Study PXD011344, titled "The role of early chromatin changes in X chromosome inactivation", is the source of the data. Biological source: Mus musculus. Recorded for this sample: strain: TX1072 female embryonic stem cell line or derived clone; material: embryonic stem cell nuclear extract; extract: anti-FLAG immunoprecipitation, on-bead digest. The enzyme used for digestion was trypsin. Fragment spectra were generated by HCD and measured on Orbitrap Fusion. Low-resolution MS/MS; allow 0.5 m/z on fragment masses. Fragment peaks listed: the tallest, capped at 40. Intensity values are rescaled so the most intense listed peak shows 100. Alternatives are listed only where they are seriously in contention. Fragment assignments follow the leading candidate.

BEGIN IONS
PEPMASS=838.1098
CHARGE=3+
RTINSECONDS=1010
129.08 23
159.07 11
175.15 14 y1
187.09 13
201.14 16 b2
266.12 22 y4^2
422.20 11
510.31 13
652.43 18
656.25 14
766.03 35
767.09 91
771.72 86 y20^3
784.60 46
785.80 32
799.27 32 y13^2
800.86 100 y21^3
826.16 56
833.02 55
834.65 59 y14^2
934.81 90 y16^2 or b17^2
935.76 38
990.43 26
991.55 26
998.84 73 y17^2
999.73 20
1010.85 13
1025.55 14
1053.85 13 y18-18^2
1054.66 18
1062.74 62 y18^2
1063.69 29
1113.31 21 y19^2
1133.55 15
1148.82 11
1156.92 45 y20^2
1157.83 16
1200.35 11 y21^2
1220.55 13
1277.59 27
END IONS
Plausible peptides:
  LSSTQQSLAEKETHLTNLRAER | fairly confident, 90%
Mods: none
Calculated monoisotopic mass: 2511.3041 Da
Protein: ELKS/Rab6-interacting/CAST family member 1 (Erc1, Q99MI1)
Position in protein: 899-920
Species: Mus musculus
Precursor neutral mass: 2511.308 Da
Residues whose order the peaks leave open: Q6-L8, E10-L18, R19-E21